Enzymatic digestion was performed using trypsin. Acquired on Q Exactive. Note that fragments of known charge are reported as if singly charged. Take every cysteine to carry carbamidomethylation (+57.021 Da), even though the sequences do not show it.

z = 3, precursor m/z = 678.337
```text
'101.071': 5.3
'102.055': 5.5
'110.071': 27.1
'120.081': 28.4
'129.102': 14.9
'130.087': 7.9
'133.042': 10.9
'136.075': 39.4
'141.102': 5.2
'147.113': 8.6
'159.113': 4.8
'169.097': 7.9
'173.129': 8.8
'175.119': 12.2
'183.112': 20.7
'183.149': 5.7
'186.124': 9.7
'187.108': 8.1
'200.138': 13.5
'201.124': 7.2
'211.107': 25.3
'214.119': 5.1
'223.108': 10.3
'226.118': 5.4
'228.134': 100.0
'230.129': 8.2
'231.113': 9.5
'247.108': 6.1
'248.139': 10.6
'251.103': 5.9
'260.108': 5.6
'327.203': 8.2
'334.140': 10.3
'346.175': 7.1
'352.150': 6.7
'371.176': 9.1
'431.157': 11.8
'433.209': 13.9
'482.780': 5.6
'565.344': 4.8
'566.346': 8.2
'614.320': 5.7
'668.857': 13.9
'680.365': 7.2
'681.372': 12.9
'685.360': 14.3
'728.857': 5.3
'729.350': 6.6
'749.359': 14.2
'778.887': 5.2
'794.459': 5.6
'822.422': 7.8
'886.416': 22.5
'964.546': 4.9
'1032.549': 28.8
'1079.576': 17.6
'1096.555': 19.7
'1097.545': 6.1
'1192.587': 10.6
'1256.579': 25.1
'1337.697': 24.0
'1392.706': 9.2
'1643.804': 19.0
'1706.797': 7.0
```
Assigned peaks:
175.119	y1
749.359	y7
886.416	y8
1096.555	y10
1256.579	y11
728.857	y13++
1706.797	y15
228.134	b2
327.203	b3
614.320	y6-CH4SO
685.360	y7-CH4SO
822.422	y8-CH4SO
1192.587	y11-CH4SO
1392.706	y13-CH4SO
211.107	b2-NH3
200.138	a2
334.140	SYT-H2O internal
352.150	SYT internal
371.176	CPI internal
102.055	imm. E
110.071	imm. H
133.042	imm. C(cam)
136.075	imm. Y
What it could be:
- LNVSYTVCPIHAAVEGM(+15.99)R [90%]
Chemical formula: C87H141N25O27S2
Theoretical neutral mass: 2031.9870 Da
Share of listed intensity explained: 50%
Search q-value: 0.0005
Precursor neutral mass: 2031.989 Da
Order not shown by the fragments: L1-N2, S4-Y5, T6-V7, P9-I10, A12-M17